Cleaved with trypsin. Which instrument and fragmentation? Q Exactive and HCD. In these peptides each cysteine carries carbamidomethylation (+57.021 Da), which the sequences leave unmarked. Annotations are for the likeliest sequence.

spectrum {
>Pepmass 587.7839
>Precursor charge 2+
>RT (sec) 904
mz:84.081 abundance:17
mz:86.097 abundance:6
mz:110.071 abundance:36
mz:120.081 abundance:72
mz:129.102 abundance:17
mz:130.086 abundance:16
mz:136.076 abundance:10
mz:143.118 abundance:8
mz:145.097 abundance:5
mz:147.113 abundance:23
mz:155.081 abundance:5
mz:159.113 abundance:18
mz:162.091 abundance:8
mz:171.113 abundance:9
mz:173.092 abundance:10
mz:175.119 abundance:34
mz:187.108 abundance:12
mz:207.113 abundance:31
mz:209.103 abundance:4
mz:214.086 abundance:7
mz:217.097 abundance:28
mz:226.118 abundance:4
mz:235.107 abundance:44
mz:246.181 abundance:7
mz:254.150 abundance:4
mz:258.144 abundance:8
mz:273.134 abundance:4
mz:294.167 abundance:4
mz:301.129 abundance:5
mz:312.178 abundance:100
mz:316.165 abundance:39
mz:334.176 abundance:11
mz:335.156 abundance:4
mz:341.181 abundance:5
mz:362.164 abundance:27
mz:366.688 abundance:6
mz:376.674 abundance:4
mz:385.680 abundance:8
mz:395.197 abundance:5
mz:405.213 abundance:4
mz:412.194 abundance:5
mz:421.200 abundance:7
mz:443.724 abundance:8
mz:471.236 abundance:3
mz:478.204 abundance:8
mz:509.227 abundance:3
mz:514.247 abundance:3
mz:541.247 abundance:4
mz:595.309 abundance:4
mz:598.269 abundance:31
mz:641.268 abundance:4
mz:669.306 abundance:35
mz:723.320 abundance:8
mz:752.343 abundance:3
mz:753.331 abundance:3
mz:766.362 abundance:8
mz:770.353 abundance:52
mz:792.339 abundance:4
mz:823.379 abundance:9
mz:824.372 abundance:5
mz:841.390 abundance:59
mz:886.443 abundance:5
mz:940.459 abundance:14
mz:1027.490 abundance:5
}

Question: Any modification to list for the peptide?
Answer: No reportable modification.

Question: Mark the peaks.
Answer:
mz,ion
175.119,y1 +R
312.178,y2 +H
541.247,y4 +ND
598.269,y5 +G
669.306,y6 +A
335.156,y6++
770.353,y7 +T
385.680,y7++
841.390,y8 +A
421.200,y8++
940.459,y9 +V
1027.490,y10 +S
514.247,y10++
235.107,b2 +FS
334.176,b3 +V
405.213,b4 +A
294.167,y2-H2O
752.343,y7-H2O
753.331,y7-NH3
376.674,y7-H2O++
823.379,y8-H2O
824.372,y8-NH3
412.194,y8-H2O++
217.097,b2-H2O
316.165,b3-H2O
207.113,a2
143.118,int. VA-CO
145.097,int. AT-CO
155.081,int. AT-H2O
159.113,int. SV-CO
171.113,int. VA
173.092,int. AT
187.108,int. SV
258.144,int. SVA
110.071,imm H
120.081,imm F

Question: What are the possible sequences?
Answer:
1. FSVATAGNDHR - confident

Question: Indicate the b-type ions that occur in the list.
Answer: b2, b3 and b4.

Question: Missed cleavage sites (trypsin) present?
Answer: No site was missed.